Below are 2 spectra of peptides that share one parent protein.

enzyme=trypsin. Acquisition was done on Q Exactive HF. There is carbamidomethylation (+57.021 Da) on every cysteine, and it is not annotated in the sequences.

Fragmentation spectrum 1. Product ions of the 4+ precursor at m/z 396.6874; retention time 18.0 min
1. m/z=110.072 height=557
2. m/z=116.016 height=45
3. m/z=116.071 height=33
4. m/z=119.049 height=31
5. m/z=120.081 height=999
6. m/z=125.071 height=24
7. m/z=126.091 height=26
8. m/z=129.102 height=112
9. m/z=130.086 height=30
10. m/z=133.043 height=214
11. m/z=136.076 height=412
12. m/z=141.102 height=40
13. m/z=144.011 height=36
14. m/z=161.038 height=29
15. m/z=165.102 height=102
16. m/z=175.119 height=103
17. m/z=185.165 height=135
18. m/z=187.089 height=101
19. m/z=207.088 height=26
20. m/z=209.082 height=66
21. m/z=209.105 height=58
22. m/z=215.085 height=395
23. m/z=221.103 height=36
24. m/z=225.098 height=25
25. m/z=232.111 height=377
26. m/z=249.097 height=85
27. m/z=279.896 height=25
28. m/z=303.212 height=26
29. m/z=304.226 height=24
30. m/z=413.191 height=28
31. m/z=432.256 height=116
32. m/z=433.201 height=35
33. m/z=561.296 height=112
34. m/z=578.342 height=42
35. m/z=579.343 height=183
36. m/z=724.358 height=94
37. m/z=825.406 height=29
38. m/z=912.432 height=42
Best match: CVFQHSTYEERK
Probability: 99%
Interpreted peaks:
F immonium	120.081
H immonium	110.072
Y immonium	136.076
a2	232.111
a1	133.043
y3	432.256
y1-H2O	129.102
y4	561.296
y5	724.358
y7	912.432
y1-NH3	130.086
y6	825.406
int. FQH	413.191
y2	303.212
int. HS-H2O	207.088
int. HS	225.098

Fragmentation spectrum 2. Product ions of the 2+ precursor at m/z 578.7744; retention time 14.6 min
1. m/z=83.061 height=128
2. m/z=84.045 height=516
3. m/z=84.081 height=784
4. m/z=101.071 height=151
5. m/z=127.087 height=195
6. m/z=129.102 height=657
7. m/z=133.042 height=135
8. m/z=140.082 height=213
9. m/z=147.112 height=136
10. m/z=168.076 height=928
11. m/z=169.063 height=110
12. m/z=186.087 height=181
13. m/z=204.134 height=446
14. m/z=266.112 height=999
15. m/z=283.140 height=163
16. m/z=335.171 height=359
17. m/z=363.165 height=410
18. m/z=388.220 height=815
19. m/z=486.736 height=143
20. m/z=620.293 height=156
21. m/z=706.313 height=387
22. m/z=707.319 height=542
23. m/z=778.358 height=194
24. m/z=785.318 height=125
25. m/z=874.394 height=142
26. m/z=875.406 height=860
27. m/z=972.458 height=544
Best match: QGPPASACPSGK
Probability: 99%
Interpreted peaks:
b3-NH3	266.112
b2-H2O	168.076
y4	388.220
K-NH3 immonium	84.081
y1-H2O	129.102
Q-NH3 immonium	84.045
y2	204.134
b4-NH3	363.165
y7	706.313
b2	186.087
b3	283.140
a1	101.071
y1	147.112
C(cam) immonium	133.042
b2-NH3	169.063

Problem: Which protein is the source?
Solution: Cysteine-rich venom protein (A0A646QDZ6, Hemiscolopendra marginata).

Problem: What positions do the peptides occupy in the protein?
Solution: CVFQHSTYEERK (84-95), QGPPASACPSGK (192-203).

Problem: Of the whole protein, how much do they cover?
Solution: covered=24; length=212 residues; coverage=11%